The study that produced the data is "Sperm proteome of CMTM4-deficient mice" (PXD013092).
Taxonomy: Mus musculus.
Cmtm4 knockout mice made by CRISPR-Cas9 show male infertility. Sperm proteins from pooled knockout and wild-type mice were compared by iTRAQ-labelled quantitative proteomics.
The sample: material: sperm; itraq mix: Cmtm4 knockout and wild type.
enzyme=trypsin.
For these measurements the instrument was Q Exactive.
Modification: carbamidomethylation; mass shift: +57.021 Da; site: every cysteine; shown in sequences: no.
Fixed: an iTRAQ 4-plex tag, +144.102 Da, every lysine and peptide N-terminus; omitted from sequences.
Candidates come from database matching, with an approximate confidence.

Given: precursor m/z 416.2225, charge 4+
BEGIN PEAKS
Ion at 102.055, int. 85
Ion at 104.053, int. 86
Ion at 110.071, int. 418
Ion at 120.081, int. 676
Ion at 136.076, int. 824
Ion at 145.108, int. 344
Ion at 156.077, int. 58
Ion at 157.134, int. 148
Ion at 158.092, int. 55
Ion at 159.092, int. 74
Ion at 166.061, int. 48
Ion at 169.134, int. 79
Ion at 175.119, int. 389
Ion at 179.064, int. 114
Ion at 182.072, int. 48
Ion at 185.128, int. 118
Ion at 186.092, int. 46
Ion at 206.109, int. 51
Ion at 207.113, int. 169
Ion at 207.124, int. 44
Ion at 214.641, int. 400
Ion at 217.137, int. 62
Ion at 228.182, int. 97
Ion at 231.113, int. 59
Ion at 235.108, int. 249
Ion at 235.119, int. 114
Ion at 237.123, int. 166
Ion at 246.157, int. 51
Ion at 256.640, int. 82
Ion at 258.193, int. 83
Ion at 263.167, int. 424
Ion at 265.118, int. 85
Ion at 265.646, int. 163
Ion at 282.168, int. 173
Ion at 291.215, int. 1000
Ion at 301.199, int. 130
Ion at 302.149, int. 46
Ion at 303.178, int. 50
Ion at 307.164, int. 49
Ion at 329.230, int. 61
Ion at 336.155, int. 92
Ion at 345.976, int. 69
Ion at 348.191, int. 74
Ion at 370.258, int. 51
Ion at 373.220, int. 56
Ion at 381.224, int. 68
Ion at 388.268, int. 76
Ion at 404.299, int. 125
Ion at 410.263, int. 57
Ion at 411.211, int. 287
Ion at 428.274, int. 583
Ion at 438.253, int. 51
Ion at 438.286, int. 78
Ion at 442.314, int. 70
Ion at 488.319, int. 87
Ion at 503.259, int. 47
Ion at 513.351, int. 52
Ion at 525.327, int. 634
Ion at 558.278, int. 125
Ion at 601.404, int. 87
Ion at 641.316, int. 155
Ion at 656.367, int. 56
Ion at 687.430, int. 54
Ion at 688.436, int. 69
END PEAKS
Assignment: HEFTYALMPHK [near certain, 99%]
Theoretical neutral mass: 1660.8639 Da
Precursor error: -1.8 ppm
Protein: Alpha-mannosidase 2C1 (Man2c1, Q91W89)
Protein positions: 901-911
Precursor neutral mass: 1660.861 Da
Residues whose order the peaks leave open: T4-L7
What each peak is: y1 = 291.215, Imm-Y = 136.076, Imm-F = 120.081, y3 = 525.327, y2 = 428.274, y3^2+ = 263.167, Imm-H = 110.071, y2^2+ = 214.641, intact tag = 145.108, b2 = 411.211, int YA = 235.108, b1 = 282.168, int YA-CO = 207.113, int TY-CO = 237.123, b4-H2O = 641.316, int AL-CO = 157.134, b3 = 558.278, int AL = 185.128, int PH = 235.119, int TYA = 336.155, Imm-M = 104.053, Imm-E = 102.055, int TY = 265.118, int YAL = 348.191, y2-H2O = 410.263, y4 = 656.367, b2^2+ = 206.109, int PH-CO = 207.124